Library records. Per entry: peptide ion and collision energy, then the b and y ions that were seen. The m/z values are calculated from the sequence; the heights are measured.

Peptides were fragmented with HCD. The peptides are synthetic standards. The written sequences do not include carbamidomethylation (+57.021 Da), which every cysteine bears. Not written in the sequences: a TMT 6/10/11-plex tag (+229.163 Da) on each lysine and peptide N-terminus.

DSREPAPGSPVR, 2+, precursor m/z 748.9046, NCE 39
175.119 [180] y1+
345.197 [70] b1+
371.240 [30] y3+
520.272 [10] b8++
533.294 [20] y10++
563.788 [20] b9++
576.810 [1000] y11++
588.330 [30] b3+
612.346 [70] y6+
661.849 [40] b11++
683.383 [10] y7+
717.373 [60] b4+
780.436 [190] y8+
885.463 [20] b6+
909.479 [50] y9+
1126.569 [10] b9+
1152.612 [10] y11+
1322.690 [30] b11+

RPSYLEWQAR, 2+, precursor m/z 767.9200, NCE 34
175.119 [450] y1+
246.156 [60] y2+
386.271 [630] b1+
488.277 [130] b6++
560.294 [460] y4+
581.316 [60] b7++
645.346 [250] b8++
680.864 [140] b9++
846.503 [60] b5+
975.546 [280] b6+
1149.569 [1000] y9+
1161.625 [50] b7+
1289.684 [60] b8+
1360.721 [150] b9+

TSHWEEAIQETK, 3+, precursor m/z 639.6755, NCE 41
239.165 [20] y2++
278.158 [120] b3++
331.218 [60] b1+
371.198 [330] b4++
376.276 [290] y1+
418.250 [250] b2+
435.719 [570] b5++
477.323 [400] y2+
500.240 [520] b6++
535.759 [190] b7++
555.309 [1000] b3+
606.366 [290] y3+
734.425 [240] y4+
741.388 [130] b4+
847.509 [70] y5+
870.431 [90] b5+
918.546 [40] y6+
999.473 [110] b6+
1047.588 [20] y7+
1070.510 [50] b7+